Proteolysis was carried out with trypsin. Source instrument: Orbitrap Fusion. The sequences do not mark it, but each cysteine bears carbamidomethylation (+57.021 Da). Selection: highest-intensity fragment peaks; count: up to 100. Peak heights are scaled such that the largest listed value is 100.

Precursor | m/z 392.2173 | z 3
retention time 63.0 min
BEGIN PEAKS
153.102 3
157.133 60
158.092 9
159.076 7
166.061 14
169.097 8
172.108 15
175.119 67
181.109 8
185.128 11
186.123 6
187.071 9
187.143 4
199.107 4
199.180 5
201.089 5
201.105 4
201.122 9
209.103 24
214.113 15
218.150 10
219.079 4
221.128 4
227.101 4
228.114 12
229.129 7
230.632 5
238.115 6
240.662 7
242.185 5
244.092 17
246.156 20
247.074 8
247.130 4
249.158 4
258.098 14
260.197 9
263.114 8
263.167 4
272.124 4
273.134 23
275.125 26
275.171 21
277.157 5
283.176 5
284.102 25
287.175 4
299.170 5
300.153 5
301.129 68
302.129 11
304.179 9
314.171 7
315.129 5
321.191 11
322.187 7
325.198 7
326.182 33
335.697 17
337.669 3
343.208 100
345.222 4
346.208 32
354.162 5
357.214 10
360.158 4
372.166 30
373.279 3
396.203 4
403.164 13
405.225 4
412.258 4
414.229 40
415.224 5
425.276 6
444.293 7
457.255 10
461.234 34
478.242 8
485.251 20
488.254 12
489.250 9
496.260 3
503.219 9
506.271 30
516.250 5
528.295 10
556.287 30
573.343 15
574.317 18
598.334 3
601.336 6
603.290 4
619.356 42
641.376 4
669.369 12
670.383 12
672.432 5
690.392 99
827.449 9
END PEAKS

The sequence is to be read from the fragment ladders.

The neutral mass of the precursor (m/z 392.2173, 3+) is 1173.630 Da.

y series, reading in from the C-terminus, initial value water plus a proton (19.018):
y1 175.119: +156.101 = R
y2 246.156: +71.037 = A
y3 343.208: +97.052 = P
y4 506.271: +163.063 = Y
y5 619.356: +113.085 = L/I
y6 690.392: +71.036 = A
y7 827.449: +137.057 = H
Mass difference, last y ion to MH+: 347.19 = an open gap

b series, read from the N-terminus, starting from a proton (1.007):
b2 185.128: +184.121 = maybe A + L/I; order not shown
b4 485.251: +300.123 = maybe H + Y, or N + W; order not shown
b5 556.287: +71.036 = A
b6 669.369: +113.082 = L/I

b 185.128 plus y 827.449 differs from the neutral mass plus two protons by 163.07 = Y

Together the steps give <184.121>YHALYPAR, with each open stretch written as its mass. Mass does not tell L from I, so L stands for either.

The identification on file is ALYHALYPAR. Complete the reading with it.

184.121 Da is AL, whose residues add up to 184.121.
The peptide's calculated mass is 1173.629 Da.

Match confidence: 0.99
Assignments: 157.133 is a2, 158.092 is y1-NH3, 169.097 is int. PA, 172.108 is y3++, 175.119 is y1, 181.109 is int. HA-CO, 185.128 is b2, 209.103 is int. HA, 229.129 is y2-NH3, 246.156 is y2, 273.134 is int. YH-CO, 301.129 is int. YH, 322.187 is int. HAL, 325.198 is y3-H2O, 326.182 is y3-NH3, 343.208 is y3, 372.166 is int. YHA, 414.229 is y7++, 457.255 is a4, 485.251 is b4, 489.250 is y4-NH3, 506.271 is y4, 528.295 is a5, 556.287 is b5, 619.356 is y5, 641.376 is a6, 669.369 is b6, 690.392 is y6, 827.449 is y7